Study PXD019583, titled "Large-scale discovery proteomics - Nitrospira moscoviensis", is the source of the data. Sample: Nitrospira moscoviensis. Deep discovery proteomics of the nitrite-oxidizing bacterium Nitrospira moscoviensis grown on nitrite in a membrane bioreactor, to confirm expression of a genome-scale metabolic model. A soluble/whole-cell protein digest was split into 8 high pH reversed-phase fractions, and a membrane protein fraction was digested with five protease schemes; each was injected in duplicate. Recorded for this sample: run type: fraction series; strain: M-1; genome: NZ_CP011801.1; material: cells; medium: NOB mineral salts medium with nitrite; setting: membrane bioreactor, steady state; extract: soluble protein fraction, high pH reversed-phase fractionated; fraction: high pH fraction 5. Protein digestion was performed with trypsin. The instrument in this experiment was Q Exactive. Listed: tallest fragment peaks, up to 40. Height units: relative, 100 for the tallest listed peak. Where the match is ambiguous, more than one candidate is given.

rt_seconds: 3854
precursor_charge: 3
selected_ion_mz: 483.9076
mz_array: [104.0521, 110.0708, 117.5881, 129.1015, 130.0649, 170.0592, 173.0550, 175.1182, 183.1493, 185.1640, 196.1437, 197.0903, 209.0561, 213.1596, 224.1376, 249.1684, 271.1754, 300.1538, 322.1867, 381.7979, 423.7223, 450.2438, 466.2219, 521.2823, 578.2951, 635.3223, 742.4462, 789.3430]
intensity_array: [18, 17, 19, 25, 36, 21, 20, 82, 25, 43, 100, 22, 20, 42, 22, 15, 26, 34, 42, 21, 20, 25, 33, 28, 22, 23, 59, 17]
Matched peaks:
y1 175.1182
y2 322.1867
y3 450.2438
y4 521.2823
y5 578.2951
y6 635.3223
b2 213.1596
a2 185.1640
LAD internal 300.1538
M immonium 104.0521
Assignment: VLLADMGDGGAQFR [0.99]
Modified residues: none
Chemical formula: C62H100N18O20S
Monoisotopic mass: 1448.7082 Da
Error: -5.0 ppm
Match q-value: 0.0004
Protein match: STAS domain-containing protein (NITMOv2_0023, A0A0K2G7B0)
Position in protein: 59-72
Taxon: Nitrospira moscoviensis